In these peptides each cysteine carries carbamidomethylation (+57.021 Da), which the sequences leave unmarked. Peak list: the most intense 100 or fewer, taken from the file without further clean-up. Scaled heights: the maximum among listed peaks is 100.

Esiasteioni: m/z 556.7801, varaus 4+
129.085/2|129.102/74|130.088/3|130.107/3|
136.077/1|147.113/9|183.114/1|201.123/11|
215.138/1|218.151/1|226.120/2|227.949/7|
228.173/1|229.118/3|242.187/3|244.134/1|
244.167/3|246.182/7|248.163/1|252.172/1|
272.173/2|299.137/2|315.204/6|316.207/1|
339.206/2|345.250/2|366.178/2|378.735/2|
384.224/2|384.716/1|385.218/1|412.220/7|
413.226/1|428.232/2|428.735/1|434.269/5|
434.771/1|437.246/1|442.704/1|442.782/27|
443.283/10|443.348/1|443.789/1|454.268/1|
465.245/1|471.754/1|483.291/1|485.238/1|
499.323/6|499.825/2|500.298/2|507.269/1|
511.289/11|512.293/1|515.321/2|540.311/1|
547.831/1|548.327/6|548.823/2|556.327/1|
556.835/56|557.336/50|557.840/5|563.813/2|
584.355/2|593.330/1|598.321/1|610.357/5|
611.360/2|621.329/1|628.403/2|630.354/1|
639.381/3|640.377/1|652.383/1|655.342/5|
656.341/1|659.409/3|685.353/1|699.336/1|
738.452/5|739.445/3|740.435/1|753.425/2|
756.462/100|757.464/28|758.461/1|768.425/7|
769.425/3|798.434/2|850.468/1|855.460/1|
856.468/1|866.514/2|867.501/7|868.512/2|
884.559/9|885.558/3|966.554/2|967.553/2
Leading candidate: IDHVSLGNM[Oxidation]DLASPQKEEPK
Conf.: 90%
Elemental formula: C94H154N26O34S; Calculated monoisotopic mass: 2223.0841 Da; Precursor error: +3.2 ppm; Explained intensity: 21%; Backbone bonds with an ion: 11 of 19; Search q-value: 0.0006
Matched peaks:
y1 +K: 147.113
y2 +P: 244.167
y5 +KEE: 630.354
y7 +PQ: 855.460
y7^2: 428.232
y8^2 +S: 471.754
y9^2 +A: 507.269
y10^2 +L: 563.813
y11^2 +D: 621.329
b2 +ID: 229.118
b3 +H: 366.178
b4 +V: 465.245
y1-H2O: 129.102
y1-NH3: 130.088
a2: 201.123
y1-H2O 13C: 130.107
y7^2 13C: 428.735
y7 13C: 856.468

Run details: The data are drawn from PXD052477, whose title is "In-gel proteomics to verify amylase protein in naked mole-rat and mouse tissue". Species in the dataset: Mus musculus and Heterocephalus glaber. Recorded for this sample: extract: in-gel tryptic digest. Protease used: trypsin. Precursors were fragmented using HCD; instrument: Orbitrap Exploris 480.